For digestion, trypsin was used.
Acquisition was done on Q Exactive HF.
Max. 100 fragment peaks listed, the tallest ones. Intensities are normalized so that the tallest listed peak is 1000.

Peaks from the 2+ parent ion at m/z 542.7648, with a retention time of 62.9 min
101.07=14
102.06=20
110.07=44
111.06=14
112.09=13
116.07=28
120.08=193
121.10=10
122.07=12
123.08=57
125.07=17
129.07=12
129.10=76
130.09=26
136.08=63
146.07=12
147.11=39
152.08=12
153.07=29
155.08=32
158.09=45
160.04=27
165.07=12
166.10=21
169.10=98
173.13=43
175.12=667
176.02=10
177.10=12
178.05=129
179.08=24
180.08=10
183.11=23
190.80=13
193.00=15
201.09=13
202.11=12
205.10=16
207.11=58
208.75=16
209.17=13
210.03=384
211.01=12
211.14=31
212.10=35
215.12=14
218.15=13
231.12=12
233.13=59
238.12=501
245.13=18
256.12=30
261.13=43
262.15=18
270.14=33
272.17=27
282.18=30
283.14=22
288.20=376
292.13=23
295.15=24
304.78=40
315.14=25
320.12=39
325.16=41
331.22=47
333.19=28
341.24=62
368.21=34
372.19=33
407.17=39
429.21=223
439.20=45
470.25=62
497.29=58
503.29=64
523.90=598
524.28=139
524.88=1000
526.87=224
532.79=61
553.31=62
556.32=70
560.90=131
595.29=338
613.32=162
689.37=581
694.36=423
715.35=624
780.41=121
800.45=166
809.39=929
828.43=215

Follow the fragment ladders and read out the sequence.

Precursor (2+) at m/z 542.7648: neutral mass 1083.515 Da.

y series (read from the C-terminus; start 19.018, water plus a proton):
y1 175.12: +156.10 = R
y2 288.20: +113.08 = L/I
y3 439.20: +151.00 = C(+47.98)
y4 595.29: +156.09 = R
y5 694.36: +99.07 = V
y6 809.39: +115.03 = D
Beyond the last y ion, up to the whole peptide (MH+): 275.13 = possibly F + Q, or K + M(+15.99) (order not shown)

The steps fix [275.13]DVRC[Trioxidation]LR, where a mass stands for residues that they leave open. Leu and Ile weigh the same, so both are written L.

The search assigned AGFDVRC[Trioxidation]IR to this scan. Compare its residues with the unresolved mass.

The gap of 275.13 is AGF, calculated 275.127.
Calculated mass 1083.513 Da; observed 1083.515 Da.

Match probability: 0.90
Marked peaks:
| m/z | ion |
|---|---|
| 101.07 | a2 |
| 111.06 | b2-H2O |
| 112.09 | R-NH3 immonium |
| 120.08 | F immonium |
| 129.07 | b2 |
| 158.09 | y1-NH3 |
| 175.12 | y1 |
| 288.20 | y2 |
| 320.12 | GFD internal |
| 407.17 | VRC[Trioxidation] internal |
| 439.20 | y3 |
| 595.29 | y4 |
| 694.36 | y5 |
| 809.39 | y6 |